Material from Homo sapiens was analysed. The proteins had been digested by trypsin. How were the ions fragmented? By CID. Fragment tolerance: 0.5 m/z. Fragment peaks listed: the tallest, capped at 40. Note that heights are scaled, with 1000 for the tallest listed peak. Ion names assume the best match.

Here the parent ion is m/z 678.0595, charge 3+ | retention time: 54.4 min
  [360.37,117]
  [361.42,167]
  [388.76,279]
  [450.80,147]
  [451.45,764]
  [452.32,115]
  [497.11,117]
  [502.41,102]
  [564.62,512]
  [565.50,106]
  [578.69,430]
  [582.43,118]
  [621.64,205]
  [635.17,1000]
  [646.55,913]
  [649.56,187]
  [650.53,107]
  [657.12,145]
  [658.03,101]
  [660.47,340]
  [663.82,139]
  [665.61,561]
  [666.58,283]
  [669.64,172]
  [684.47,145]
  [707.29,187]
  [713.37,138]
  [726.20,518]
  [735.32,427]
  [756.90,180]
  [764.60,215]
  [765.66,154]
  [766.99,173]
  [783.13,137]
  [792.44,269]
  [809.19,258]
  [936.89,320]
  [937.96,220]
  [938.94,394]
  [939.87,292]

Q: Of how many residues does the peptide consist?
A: A total of 12 residues.

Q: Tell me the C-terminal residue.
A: K (lysine).

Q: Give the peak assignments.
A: y1 451.45 | y2 564.62 | y3 665.61 | y4 764.60 | b4^2+ 388.76 | b6^2+ 497.11 | b7^2+ 578.69 | b8^2+ 635.17 | b9^2+ 684.47 | b10^2+ 735.32 | b10-18^2+ 726.20 | y1 M+1 452.32 | y2 M+1 565.50 | y3 M+1 666.58

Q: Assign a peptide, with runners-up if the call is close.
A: [TMTpro]-AREDSEYLVTLK[TMTpro]
Confidence: 99%

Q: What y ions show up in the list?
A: y1, y2, y3 and y4.